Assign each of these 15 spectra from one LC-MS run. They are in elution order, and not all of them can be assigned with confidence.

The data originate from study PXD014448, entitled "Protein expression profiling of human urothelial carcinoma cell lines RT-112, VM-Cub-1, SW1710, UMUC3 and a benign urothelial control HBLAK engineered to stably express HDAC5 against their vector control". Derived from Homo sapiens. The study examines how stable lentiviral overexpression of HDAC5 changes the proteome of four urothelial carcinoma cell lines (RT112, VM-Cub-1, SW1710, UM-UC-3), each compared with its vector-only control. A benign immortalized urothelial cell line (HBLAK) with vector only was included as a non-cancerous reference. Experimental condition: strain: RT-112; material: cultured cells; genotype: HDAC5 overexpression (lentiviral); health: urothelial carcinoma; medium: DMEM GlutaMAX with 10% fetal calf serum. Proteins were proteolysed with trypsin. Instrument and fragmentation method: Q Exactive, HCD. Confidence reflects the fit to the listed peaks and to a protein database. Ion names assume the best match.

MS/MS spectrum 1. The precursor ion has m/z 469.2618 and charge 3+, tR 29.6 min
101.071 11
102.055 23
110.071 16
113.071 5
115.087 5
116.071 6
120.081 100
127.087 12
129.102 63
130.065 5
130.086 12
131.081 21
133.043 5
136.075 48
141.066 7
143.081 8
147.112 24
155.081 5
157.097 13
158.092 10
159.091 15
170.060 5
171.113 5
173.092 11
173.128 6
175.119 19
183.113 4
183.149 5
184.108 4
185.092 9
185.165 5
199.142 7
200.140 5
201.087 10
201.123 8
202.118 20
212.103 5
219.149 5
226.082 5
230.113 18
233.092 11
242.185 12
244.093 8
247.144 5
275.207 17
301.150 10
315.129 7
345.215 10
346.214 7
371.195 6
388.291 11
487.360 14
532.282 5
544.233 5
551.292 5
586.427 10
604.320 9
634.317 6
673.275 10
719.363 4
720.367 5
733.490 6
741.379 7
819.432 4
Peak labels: 120.081 = F immonium, 129.102 = y1-H2O+, 147.112 = y1+, 102.055 = E immonium, 131.081 = a1+, 202.118 = a2+, 230.113 = b2+, 275.207 = y2+, 487.360 = y4+, 130.086 = y1-NH3+, 388.291 = y3+, 673.275 = b6+, 586.427 = y5+, 301.150 = b3+, 315.129 = internal-AEN, 346.214 = internal-FVV, 733.490 = y6+, 544.233 = b5+, 212.103 = b2-H2O+
Assignment: [Carbamidomethyl]-TAAENEFVVLKK (70%)
Neutral mass: 1404.764 Da

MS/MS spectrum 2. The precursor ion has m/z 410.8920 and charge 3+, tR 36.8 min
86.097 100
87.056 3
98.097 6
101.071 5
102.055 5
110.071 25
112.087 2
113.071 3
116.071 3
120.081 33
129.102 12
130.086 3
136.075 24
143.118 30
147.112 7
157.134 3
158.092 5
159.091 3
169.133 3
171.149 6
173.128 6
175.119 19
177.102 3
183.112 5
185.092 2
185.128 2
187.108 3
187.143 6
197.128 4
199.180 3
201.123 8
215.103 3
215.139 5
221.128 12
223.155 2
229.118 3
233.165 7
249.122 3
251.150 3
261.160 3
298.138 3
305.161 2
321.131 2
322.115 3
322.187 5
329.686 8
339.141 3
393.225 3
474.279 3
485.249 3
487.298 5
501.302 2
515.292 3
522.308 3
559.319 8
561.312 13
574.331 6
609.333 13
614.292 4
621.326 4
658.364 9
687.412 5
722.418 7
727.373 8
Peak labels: 86.097 = L/I immonium, 120.081 = F immonium, 110.071 = H immonium, 175.119 = y1+, 609.333 = y5+, 201.123 = b2+, 233.165 = internal-LF-CO, 722.418 = y6+, 173.128 = a2+, 322.187 = y2+, 183.112 = b2-H2O+, 158.092 = y1-NH3+, 87.056 = N immonium, 298.138 = b3-NH3+, 522.308 = y4+, 261.160 = internal-LF, 112.087 = R-NH3 immonium, 305.161 = y2-NH3+
Assignment: LSNH[Carbamidomethyl]ISSLFR (60%); else [Carbamidomethyl]-LSNHISSLFR (10%)
Neutral mass: 1229.654 Da

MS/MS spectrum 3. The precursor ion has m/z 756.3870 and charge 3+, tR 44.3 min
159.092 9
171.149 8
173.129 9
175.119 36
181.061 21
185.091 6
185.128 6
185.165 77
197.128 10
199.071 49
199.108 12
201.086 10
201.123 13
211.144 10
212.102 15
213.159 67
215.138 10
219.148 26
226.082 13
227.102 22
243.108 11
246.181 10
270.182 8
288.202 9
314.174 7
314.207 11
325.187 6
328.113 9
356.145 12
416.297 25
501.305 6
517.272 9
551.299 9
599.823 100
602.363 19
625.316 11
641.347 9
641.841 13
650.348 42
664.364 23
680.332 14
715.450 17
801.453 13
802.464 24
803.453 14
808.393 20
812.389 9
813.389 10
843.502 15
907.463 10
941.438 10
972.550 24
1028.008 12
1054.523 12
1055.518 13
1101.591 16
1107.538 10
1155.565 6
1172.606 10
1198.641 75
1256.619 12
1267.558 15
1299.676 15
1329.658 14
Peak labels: 185.165 = a2+, 213.159 = b2+, 175.119 = y1+, 808.393 = y6+, 680.332 = y5+, 1329.658 = y11+, 1055.518 = y8+ iso1, 1054.523 = y8+, 907.463 = y7+, 517.272 = y4+, 270.182 = b3+
Assignment: IVGC[Carbamidomethyl]SVH[Carbamidomethyl]KGFAFVQYVNER (50%); else IVGC[Carbamidomethyl]SVHK[Carbamidomethyl]GFAFVQYVNER (20%)
Neutral mass: 2266.139 Da

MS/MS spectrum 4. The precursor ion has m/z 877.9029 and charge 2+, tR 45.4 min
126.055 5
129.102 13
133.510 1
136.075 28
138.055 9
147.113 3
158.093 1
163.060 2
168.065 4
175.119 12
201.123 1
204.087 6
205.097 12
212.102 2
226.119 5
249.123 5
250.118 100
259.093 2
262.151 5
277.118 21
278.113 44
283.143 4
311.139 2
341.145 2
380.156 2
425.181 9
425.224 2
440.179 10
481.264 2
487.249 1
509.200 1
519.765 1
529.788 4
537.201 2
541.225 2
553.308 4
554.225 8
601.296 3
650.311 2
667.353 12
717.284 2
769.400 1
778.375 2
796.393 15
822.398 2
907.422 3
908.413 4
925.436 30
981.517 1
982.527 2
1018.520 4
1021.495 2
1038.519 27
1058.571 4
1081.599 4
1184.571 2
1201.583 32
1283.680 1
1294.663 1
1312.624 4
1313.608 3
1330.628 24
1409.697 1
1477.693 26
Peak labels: 250.118 = a2+, 278.113 = b2+, 1201.583 = y9+, 925.436 = y7+, 136.075 = Y immonium, 1038.519 = y8+, 1477.693 = y11+, 1330.628 = y10+, 277.118 = internal-FE, 796.393 = y6+, 667.353 = y5+, 175.119 = y1+, 440.179 = internal-YFE, 425.181 = b3+, 554.225 = b4+, 249.123 = internal-FE-CO, 262.151 = y2+, 553.308 = y4+, 283.143 = internal-YF-CO, 908.413 = y7-NH3+, 1312.624 = y10-H2O+, 601.296 = y9++, 907.422 = y7-H2O+, 1313.608 = y10-NH3+, 1021.495 = y8-NH3+, 259.093 = internal-EE, 311.139 = internal-YF, 717.284 = b5+, 519.765 = y8++, 158.093 = y1-NH3+
Assignment: [Carbamidomethyl]-GYFEYIEENKYSR (70%)
Neutral mass: 1753.791 Da

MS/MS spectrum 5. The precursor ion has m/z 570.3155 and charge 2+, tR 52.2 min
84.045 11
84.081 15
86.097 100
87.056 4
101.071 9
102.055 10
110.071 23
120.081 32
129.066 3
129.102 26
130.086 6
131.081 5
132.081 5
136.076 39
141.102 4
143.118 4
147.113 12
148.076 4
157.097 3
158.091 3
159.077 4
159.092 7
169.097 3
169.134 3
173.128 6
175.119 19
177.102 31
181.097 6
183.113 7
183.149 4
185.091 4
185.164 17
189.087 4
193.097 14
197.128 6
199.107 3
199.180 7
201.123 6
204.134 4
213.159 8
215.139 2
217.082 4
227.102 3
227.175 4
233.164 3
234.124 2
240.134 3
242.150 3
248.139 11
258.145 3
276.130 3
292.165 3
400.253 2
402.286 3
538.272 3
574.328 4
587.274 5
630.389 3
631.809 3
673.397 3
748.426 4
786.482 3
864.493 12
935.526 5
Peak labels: 86.097 = L/I immonium, 120.081 = F immonium, 177.102 = a1+, 175.119 = y1+, 84.081 = K-NH3 immonium, 864.493 = y7+, 248.139 = a2+, 935.526 = y8+, 402.286 = y3+, 630.389 = y5+, 158.091 = y1-NH3+, 276.130 = b2+
Assignment: [Carbamidomethyl]-FASFIDKVR (50%)
Neutral mass: 1138.616 Da

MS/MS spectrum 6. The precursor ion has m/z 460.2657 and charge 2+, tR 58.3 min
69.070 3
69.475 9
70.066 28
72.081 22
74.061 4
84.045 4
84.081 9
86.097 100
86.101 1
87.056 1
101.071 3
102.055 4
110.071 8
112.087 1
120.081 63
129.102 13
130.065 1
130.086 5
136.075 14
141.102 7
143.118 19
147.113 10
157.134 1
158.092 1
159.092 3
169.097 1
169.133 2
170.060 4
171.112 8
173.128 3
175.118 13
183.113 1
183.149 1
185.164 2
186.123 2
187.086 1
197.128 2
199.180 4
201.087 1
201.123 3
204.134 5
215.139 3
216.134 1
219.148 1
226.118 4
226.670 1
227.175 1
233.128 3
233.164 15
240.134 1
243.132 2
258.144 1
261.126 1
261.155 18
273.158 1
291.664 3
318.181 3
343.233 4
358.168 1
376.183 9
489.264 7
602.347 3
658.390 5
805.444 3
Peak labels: 86.097 = L/I immonium, 120.081 = F immonium, 143.118 = a2+, 129.102 = y1-H2O+, 147.113 = y1+, 84.081 = K-NH3 immonium, 376.183 = y3+, 171.112 = b2+, 489.264 = y4+, 130.086 = y1-NH3+, 204.134 = y2+, 199.180 = internal-II-CO, 602.347 = y5+, 318.181 = b3+, 186.123 = y2-H2O+, 227.175 = internal-II, 358.168 = y3-H2O+
Assignment: GLFIID[Carbamidomethyl]GK (75%)
Neutral mass: 918.517 Da

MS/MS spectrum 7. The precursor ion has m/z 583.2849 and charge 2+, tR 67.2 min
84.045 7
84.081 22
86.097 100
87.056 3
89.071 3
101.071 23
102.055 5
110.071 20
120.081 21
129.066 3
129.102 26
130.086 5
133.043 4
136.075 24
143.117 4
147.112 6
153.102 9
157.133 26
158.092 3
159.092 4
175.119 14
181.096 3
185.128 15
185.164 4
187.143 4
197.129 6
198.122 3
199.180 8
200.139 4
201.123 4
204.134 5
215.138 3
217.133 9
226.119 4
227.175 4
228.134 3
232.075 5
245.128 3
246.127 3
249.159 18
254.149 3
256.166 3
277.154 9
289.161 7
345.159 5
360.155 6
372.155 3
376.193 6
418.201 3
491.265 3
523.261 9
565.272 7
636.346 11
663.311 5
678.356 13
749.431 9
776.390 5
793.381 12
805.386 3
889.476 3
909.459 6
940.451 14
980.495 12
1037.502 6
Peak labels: 86.097 = L/I immonium, 101.071 = a1+, 120.081 = F immonium, 940.451 = y7+, 175.119 = y1+, 678.356 = y5+, 793.381 = y6+, 289.161 = y2+, 565.272 = y4+, 84.045 = E-H2O immonium, 360.155 = internal-PFD, 1037.502 = y8+, 102.055 = E immonium, 226.119 = b2+, 158.092 = y1-NH3+, 129.066 = b1+, 198.122 = a2+, 87.056 = N immonium, 418.201 = y3+
Assignment: [Carbamidomethyl]-APFDLFENR (90%)
Modified residues: carbamidomethylation on the N-terminus
Error: -1.0 ppm
Intensity explained: 42%
Neutral mass: 1164.555 Da
Order not shown by the fragments: none

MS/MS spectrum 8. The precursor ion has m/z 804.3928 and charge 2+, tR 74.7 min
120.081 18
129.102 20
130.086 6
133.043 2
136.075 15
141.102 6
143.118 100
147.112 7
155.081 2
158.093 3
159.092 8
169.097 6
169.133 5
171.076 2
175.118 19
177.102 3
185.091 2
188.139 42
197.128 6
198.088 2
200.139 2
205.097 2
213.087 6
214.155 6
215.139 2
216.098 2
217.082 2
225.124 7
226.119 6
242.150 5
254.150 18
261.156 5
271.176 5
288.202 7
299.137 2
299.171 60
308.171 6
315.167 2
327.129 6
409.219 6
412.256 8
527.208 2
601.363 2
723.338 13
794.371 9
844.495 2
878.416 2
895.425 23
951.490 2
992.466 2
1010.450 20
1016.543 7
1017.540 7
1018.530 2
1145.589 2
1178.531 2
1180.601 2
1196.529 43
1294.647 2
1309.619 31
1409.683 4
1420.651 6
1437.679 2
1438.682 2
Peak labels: 143.118 = a1+, 299.171 = b2+, 1196.529 = y10+, 1309.619 = y11+, 895.425 = y8+, 1010.450 = y9+, 175.118 = y1+, 120.081 = F immonium, 723.338 = y6+, 794.371 = y7+, 412.256 = b3+, 159.092 = W immonium, 214.155 = internal-QI-CO, 409.219 = y3+, 1420.651 = y12-NH3+, 271.176 = a2+, 242.150 = internal-QI, 158.093 = y1-NH3+, 1438.682 = y12+ iso1, 1437.679 = y12+, 217.082 = internal-DT
Assignment: [Carbamidomethyl]-LQIWDTAGQESFR (85%)
Modified residues: carbamidomethylation on the N-terminus
Error: -1.8 ppm
Intensity explained: 62%
Neutral mass: 1606.771 Da
Order not shown by the fragments: G8-E10, S11-F12

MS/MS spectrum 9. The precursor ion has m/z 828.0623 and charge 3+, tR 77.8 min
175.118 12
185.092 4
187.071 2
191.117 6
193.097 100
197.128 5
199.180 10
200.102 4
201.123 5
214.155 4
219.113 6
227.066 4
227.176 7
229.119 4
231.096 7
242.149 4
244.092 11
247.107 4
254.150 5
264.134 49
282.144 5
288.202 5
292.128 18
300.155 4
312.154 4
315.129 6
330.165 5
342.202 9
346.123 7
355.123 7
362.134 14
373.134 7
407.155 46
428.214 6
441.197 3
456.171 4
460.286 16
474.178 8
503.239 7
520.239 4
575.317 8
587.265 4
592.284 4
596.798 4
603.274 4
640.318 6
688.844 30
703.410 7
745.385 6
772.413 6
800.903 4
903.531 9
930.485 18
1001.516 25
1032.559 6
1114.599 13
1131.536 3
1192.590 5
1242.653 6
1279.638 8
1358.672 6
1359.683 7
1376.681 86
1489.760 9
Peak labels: 193.097 = a1+, 1376.681 = y12+, 264.134 = a2+, 407.155 = b3+, 688.844 = y12++, 292.128 = b2+, 460.286 = y4+, 175.118 = y1+, 244.092 = internal-DQ, 903.531 = y8+, 1489.760 = y13+, 474.178 = internal-TEDQ, 575.317 = y5+, 1279.638 = y11+, 355.123 = internal-EDQ-H2O, 346.123 = internal-TED, 373.134 = internal-EDQ, 703.410 = y6+, 1359.683 = y12-H2O+ iso1, 231.096 = internal-TE, 1358.672 = y12-H2O+, 1032.559 = y9+, 745.385 = y13++, 640.318 = y11++, 201.123 = internal-SL, 330.165 = internal-DLT, 1192.590 = y10+, 229.119 = internal-DL, 800.903 = y14-NH3++, 300.155 = internal-ADL, 596.798 = y10++, 520.239 = b4+, 603.274 = b5-H2O+, 185.092 = internal-PS, 214.155 = internal-QL-CO, 312.154 = internal-DLT-H2O, 242.149 = internal-QL, 1131.536 = y20++, 187.071 = internal-AD
Assignment: [Carbamidomethyl]-YADLTEDQLPSC[Carbamidomethyl]ESLKDTIAR (90%)
Modified residues: carbamidomethylation on the N-terminus and carbamidomethylation on C12
Error: -1.7 ppm
Intensity explained: 74%
Neutral mass: 2481.165 Da
Order not shown by the fragments: T5-Q8, S14-L15, T18-A20

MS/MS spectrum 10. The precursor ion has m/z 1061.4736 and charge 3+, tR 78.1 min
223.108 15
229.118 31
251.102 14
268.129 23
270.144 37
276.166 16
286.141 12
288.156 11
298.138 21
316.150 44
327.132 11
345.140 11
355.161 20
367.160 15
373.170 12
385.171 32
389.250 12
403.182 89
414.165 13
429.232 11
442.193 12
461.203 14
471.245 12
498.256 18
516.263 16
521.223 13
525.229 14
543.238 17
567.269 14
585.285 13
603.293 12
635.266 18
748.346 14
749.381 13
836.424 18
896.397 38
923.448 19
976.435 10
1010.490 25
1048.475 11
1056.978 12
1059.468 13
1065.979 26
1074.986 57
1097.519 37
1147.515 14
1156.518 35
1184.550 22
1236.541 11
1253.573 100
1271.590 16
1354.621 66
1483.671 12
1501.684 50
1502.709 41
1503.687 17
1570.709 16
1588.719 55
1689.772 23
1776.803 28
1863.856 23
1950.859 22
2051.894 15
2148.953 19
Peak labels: none
Assignment: no reliable match
Neutral mass: 3181.399 Da

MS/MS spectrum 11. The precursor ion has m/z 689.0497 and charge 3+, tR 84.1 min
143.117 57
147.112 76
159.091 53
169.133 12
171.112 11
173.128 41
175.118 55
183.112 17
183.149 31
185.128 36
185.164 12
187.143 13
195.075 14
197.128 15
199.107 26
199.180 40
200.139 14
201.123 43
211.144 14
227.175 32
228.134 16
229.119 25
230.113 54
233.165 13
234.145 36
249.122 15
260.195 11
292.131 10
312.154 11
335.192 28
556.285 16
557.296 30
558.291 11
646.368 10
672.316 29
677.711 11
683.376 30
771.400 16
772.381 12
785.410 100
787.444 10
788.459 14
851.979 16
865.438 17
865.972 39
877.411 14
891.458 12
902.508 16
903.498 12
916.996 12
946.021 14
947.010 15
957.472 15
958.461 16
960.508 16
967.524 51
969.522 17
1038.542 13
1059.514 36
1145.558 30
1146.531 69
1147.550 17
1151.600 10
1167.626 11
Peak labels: 785.410 = b7+, 147.112 = y1+, 159.091 = y3-H2O++, 967.524 = y7+, 865.972 = b14++, 234.145 = y2+, 683.376 = parent-NH3+++, 557.296 = b5+, 335.192 = y3+, 1167.626 = y9+
Assignment: ERGITIDISLWK[Trimethyl]FETSK (35%)
Neutral mass: 2064.127 Da

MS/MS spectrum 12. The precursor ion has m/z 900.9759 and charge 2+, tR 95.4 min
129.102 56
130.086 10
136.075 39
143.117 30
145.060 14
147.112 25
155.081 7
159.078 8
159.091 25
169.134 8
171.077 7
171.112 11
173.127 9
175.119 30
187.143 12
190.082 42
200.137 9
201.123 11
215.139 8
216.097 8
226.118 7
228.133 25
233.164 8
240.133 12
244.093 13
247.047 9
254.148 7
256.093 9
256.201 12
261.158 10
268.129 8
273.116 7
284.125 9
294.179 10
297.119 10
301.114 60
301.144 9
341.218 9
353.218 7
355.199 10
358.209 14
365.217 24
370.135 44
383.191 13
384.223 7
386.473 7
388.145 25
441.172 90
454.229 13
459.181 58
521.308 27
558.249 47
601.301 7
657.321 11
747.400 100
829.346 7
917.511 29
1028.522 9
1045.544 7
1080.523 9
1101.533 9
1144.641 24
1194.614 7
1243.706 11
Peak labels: 747.400 = y7+, 441.172 = b4-H2O+, 301.114 = b2+, 459.181 = b4+, 129.102 = y1-H2O+, 558.249 = b5+, 370.135 = b3-H2O+, 143.117 = internal-AV-CO, 917.511 = y9+, 521.308 = y5+, 228.133 = internal-VQ, 147.112 = y1+, 388.145 = b3+, 1144.641 = y11+, 365.217 = y3+, 145.060 = a1+, 383.191 = internal-PEGV, 454.229 = internal-PEGVA, 1243.706 = y12+, 657.321 = b6+, 171.112 = internal-AV, 294.179 = y2+, 130.086 = y1-NH3+, 284.125 = internal-PEG, 1028.522 = y10-NH3+, 200.137 = internal-VQ-CO, 159.078 = internal-SA, 216.097 = internal-QS, 384.223 = internal-VVQG, 273.116 = a2+
Assignment: [Carbamidomethyl]-DQSAVVVQGLPEGVAFK (75%)
Neutral mass: 1799.937 Da

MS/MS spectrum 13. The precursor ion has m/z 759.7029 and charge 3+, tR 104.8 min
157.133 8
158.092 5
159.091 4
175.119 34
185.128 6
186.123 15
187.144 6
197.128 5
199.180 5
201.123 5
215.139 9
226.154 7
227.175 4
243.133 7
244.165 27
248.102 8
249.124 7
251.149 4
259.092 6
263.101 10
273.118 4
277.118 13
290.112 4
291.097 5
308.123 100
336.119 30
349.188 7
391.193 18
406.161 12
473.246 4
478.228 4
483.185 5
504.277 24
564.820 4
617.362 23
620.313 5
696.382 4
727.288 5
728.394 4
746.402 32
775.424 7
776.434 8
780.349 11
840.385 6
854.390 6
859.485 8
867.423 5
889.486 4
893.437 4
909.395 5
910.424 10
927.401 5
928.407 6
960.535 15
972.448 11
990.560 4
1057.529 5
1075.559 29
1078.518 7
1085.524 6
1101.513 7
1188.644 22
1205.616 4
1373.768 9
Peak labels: 308.123 = a2+, 175.119 = y1+, 746.402 = y6+, 336.119 = b2+, 1075.559 = y9+, 504.277 = y4+, 617.362 = y5+, 1188.644 = y10+, 391.193 = y3+, 186.123 = internal-GK, 960.535 = y8+, 277.118 = internal-FE, 406.161 = internal-FEE, 215.139 = internal-TI, 1373.768 = y12+, 859.485 = y7+, 243.133 = internal-IE, 249.124 = internal-FE-CO, 349.188 = internal-YGK, 259.092 = internal-EE, 187.144 = internal-TI-CO, 483.185 = b3+, 158.092 = y1-NH3+, 199.180 = internal-II-CO, 197.128 = internal-TI-H2O, 273.118 = y2-NH3+, 227.175 = internal-II, 728.394 = y6-H2O+, 478.228 = internal-EYGK
Assignment: [Carbamidomethyl]-DYFEEYGKIDTIEIITDR (70%)
Neutral mass: 2276.087 Da

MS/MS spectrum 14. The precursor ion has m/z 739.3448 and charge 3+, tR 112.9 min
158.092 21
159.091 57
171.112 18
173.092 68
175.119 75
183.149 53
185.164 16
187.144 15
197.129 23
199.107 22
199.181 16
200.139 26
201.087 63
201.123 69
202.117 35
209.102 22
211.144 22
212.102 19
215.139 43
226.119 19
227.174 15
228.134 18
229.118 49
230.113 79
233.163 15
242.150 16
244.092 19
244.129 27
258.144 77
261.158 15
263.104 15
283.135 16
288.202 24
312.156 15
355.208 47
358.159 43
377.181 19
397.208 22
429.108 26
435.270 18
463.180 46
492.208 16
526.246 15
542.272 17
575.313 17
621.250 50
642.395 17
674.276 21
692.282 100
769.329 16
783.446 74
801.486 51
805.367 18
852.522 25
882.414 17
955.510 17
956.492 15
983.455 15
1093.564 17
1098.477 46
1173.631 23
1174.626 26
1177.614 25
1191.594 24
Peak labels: 692.282 = b6+, 230.113 = b2+, 621.250 = b5+, 463.180 = internal-AFDE, 1098.477 = y9+, 358.159 = internal-ELD, 202.117 = a2+, 397.208 = y3+, 199.107 = y3++, 674.276 = b6-H2O+, 212.102 = b2-H2O+, 377.181 = b3+, 805.367 = b7+, 882.414 = y7+, 769.329 = y6+, 492.208 = b4+, 526.246 = y4+, 983.455 = y8+
Assignment: [Carbamidomethyl]-TAFDEAIAELDTLNEESYK (75%)
Neutral mass: 2215.013 Da

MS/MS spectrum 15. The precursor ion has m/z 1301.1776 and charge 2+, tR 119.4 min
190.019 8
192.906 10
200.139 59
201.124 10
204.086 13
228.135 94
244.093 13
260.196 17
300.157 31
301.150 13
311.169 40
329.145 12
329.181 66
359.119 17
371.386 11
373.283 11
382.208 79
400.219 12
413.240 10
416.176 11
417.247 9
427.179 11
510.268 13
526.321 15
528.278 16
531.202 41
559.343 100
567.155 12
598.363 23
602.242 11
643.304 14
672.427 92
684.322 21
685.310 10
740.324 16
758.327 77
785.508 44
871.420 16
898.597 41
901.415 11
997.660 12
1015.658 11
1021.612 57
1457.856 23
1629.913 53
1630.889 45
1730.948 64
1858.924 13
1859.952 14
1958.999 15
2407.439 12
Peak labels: 559.343 = y5+, 228.135 = b2+, 672.427 = y6+, 382.208 = b4-H2O+, 758.327 = b7+, 329.181 = b3+, 1730.948 = y17+, 200.139 = a2+, 1629.913 = y16+, 785.508 = y7+, 898.597 = y8+, 311.169 = b3-H2O+, 300.157 = internal-IGE, 1457.856 = y14+, 260.196 = y2+, 359.119 = internal-QDD, 528.278 = b5+, 871.420 = b8+, 740.324 = b7-H2O+, 643.304 = b6+, 510.268 = b5-H2O+, 301.150 = internal-TAQ, 244.093 = internal-QD, 400.219 = b4+, 997.660 = y9+, 373.283 = y3+, 416.176 = internal-TAQD, 413.240 = internal-IIGE
Assignment: [Carbamidomethyl]-VATAQDDITGDGTTSNVLIIGELLK (75%)
Neutral mass: 2600.341 Da